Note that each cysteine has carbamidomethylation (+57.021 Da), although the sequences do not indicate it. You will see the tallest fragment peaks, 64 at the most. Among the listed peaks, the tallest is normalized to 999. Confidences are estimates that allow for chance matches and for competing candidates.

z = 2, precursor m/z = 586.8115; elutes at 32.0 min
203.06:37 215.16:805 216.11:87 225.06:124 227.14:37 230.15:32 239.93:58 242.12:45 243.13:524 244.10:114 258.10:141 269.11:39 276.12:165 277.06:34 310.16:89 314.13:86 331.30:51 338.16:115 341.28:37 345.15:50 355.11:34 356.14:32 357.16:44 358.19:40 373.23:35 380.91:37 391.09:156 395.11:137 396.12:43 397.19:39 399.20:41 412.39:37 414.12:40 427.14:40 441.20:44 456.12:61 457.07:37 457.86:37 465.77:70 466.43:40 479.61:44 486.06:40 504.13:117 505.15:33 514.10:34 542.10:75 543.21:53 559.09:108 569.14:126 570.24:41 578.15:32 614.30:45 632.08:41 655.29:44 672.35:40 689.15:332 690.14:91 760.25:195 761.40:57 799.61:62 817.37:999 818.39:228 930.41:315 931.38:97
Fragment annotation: 276.12 y2 +EK, 391.09 y3 +D, 504.13 y4 +L, 689.15 y6 +GQ, 760.25 y7 +A, 817.37 y8 +G, 930.41 y9 +I, 243.13 b2 +EL, 258.10 y2-H2O, 614.30 y5-H2O, 225.06 b2-H2O, 338.16 b3-H2O, 395.11 b4-H2O, 215.16 a2, 396.12 b4-H2O isotope, 505.15 y4 isotope, 690.14 y6 isotope, 761.40 y7 isotope, 818.39 y8 isotope, 931.38 y9 isotope
Best match: ELIGAGQLDEK
Posterior probability: 99%
Other possibilities: none found
PTMs: none; Formula: C50H85N13O19; Calculated mass: 1171.6085 Da; Error: -0.0 ppm; Share of listed intensity explained: 68%; Cleavages seen: 7 of 10; Measured neutral mass: 1171.608 Da; Stretches of unproven order: E1-L2, G6-Q7, E10-K11

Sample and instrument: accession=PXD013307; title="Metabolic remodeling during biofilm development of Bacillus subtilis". The sample was obtained from Bacillus subtilis subsp. subtilis NCIB 3610 = ATCC 6051 = DSM 10. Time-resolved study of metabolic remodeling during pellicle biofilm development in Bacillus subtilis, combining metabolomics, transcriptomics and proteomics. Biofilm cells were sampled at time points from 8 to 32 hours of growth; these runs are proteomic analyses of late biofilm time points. Recorded for this sample: strain: NCIB 3610; material: pellicle biofilm cells; time: 32 h. Protease: trypsin. Fragmentation technique: HCD. Fragment masses are of low resolution, good to about 0.5 m/z.